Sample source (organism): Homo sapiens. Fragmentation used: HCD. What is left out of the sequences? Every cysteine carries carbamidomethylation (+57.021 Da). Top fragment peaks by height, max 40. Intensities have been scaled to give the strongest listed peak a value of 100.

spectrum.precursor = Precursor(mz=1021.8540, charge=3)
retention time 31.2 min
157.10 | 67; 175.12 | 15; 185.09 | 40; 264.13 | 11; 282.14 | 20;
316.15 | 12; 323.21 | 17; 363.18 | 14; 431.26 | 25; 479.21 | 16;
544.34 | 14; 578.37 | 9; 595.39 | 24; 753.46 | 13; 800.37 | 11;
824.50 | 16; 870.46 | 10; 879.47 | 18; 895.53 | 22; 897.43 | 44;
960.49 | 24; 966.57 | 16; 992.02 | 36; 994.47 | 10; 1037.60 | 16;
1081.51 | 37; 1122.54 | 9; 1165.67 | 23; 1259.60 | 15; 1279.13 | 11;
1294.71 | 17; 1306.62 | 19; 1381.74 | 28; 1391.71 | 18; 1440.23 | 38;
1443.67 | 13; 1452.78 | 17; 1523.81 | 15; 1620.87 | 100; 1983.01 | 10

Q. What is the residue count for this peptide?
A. Peptide length = 32 residues.

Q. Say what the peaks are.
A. 157.10 = a(2), 175.12 = y(1), 185.09 = b(2), 264.13 = b(3)-18, 282.14 = b(3), 323.21 = int(PPK), 363.18 = int(PQH), 578.37 = y(5)-17, 595.39 = y(5), 753.46 = y(7), 824.50 = y(8), 870.46 = y(19)-18^2+, 895.53 = y(9), 960.49 = y(30)^3+, 966.57 = y(10), 992.02 = y(21)^2+, 1037.60 = y(11), 1081.51 = b(11), 1165.67 = y(13), 1279.13 = y(27)^2+, 1294.71 = y(14), 1306.62 = b(13), 1381.74 = y(15), 1391.71 = y(29)^2+, 1440.23 = y(30)^2+, 1443.67 = b(14), 1452.78 = y(16), 1523.81 = y(17), 1620.87 = y(18)

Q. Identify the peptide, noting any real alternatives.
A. SPPPKTEAASDPQHPAASEGAAAAAASPPLLR, 99%